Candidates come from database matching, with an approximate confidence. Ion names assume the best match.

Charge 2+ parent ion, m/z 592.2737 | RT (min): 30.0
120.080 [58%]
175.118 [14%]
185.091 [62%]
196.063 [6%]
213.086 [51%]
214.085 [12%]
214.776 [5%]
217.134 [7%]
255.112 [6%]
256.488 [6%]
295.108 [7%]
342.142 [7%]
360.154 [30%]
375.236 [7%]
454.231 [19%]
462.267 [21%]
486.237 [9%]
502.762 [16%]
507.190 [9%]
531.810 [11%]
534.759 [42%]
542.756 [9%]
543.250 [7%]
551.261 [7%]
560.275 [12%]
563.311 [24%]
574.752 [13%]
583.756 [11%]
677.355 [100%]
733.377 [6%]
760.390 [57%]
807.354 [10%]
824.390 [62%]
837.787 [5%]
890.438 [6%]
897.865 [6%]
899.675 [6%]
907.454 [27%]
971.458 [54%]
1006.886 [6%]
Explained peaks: y(1) +R = 175.118; y(3) +SL = 375.236; y(4) +S = 462.267; y(5) +T = 563.311; y(6) +N = 677.355; y(7) +M[Oxidation] = 824.390; y(8) +F = 971.458; y(8)++ = 486.237; y(9)++ +P = 534.759; b(2) +DP = 213.086; b(3) +F = 360.154; b(4) +M[Oxidation] = 507.190; y(7)-CH4SO = 760.390; y(8)-CH4SO = 907.454; y(8)-CH4SO++ = 454.231; y(9)-CH4SO++ = 502.762; b(3)-H2O = 342.142; a(2) = 185.091; precursor-CH4SO++ = 560.275; precursor-NH3++ = 583.756; internal FM[Oxidation] = 295.108; immonium F = 120.080
Possible identities:
- DPFM[Oxidation]NTSSLR (prob. 0.99)
Mods: oxidation on M4; Elemental formula: C49H78N14O18S; Calculated monoisotopic mass: 1182.5339 Da; Intensity explained: 84%; Protein match: Double-strand break repair protein MRE11 (MRE11, P49959); Observed mass: 1182.533 Da; Order not fixed by the main ion series: S8-L9

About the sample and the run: Species of origin: Homo sapiens. Peptides were fragmented with HCD.